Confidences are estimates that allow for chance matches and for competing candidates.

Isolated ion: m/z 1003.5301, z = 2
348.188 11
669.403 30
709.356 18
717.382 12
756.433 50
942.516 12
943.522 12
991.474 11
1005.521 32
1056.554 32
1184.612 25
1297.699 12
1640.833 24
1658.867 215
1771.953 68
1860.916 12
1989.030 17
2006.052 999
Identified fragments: 669.403 -> y6; 756.433 -> y7 +S; 942.516 -> y8 +W; 1056.554 -> y9 +N; 1184.612 -> y10 +Q; 1297.699 -> y11 +L; 1658.867 -> y14 +PTY; 1771.953 -> y15 +L; 348.188 -> b3 +AYL; 709.356 -> b6 +PTY; 1640.833 -> y14-H2O; 2006.052 -> parent; 943.522 -> y8 13C
Leading candidate: AYLPTYLQNWSPARPTK
Estimated probability: 99%
Molecular formula: C94H140N24O25
Calculated mass: 2005.0421 Da
Error: +1.7 ppm
Matched intensity: 95%
Cleavages seen: 8 of 16
From protein: Protein Flattop (Cfap126, Q6P8X9)
Protein positions: 13-29
Taxon: Mus musculus
Precursor neutral mass: 2005.046 Da
Order taken from the database: A1-Y2, P4-Y6, P12-K17

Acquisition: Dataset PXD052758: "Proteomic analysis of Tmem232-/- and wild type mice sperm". Species: Mus musculus. The sample: material: sperm from caudal epididymis; time: 8 weeks old; multiplexed genotypes: Tmem232 knockout and wild type. Cleaved with trypsin. Measured on timsTOF Pro. Fragment m/z values are singly charged equivalents where a charge could be assigned, and as recorded otherwise.